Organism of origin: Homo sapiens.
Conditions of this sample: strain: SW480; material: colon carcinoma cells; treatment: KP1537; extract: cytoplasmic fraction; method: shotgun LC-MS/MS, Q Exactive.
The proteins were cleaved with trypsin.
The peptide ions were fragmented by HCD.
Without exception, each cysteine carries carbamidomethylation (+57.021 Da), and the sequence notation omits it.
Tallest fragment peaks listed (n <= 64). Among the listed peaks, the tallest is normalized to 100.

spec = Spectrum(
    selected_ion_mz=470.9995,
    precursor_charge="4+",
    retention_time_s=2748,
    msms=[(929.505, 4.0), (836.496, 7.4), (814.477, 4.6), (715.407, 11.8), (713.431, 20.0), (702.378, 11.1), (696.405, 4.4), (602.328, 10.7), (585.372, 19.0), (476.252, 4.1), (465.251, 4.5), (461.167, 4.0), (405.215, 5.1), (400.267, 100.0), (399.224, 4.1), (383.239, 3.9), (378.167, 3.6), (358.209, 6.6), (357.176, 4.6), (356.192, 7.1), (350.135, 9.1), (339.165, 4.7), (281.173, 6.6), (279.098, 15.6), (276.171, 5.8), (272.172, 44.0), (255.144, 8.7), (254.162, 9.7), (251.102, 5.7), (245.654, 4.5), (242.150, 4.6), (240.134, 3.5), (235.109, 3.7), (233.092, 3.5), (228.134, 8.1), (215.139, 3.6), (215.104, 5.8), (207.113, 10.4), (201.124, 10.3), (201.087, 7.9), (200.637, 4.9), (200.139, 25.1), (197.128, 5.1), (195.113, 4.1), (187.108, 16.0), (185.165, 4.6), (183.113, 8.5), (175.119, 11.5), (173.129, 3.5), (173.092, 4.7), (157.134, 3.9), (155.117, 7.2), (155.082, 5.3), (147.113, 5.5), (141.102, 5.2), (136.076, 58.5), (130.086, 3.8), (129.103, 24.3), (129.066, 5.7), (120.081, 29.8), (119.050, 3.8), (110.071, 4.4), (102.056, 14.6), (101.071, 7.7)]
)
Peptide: FKEIAEAYDVLSDPRK [0.99]
Theoretical neutral mass: 1879.9680 Da | Mass error: +0.5 ppm | Protein: DnaJ homolog subfamily B member 1 (DNAJB1, P25685) | Position in protein: 45-60
Peak annotations:
  147.113 y(1)
  400.267 y(3)
  200.637 y(3)^2+
  602.328 y(5)
  715.407 y(6)
  358.209 y(6)^2+
  814.477 y(7)
  929.505 y(8)
  276.171 b(2)
  405.215 b(3)
  129.103 y(1)-H2O
  130.086 y(1)-NH3
  383.239 y(3)-NH3
  350.135 int. AYD
  378.167 int. YDV
  102.056 imm(E)
  120.081 imm(F)
  136.076 imm(Y)